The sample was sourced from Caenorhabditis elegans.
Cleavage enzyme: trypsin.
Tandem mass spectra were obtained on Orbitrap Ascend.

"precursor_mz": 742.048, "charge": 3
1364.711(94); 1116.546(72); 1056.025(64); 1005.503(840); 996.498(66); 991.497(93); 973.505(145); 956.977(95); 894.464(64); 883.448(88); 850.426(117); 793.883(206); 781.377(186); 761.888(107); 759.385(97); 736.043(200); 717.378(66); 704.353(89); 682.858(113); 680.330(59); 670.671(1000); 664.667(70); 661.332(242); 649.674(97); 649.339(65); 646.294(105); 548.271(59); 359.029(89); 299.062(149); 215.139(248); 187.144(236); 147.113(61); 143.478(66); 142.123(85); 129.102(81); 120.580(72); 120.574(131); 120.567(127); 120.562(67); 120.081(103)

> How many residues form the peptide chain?
Its length is 19 residues.

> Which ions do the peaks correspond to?
mz,ion
147.11,y1 +K
680.33,y5
781.38,y6 +T
894.46,y7 +I
548.27,y9(2+) +SN
1364.71,y12 +GVI
682.86,y12(2+)
759.39,y13(2+) +H(ox)
883.45,y15(2+) +TF
956.98,y16(2+) +F
1005.50,y17(2+) +P
670.67,y17(3+)
1056.03,y18(2+) +T
704.35,y18(3+)
215.14,b2 +IT
129.10,y1-H2O
717.38,y6-CH4SO
973.51,y17-CH4SO(2+)
996.50,y17-H2O(2+)
187.14,a2
736.04,p-H2O(3+)
646.29,internal PFTFH(ox)
120.08,Imm-F

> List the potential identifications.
{"ITPFTFH(ox)GVISNITEM(ox)KEK": "90%"}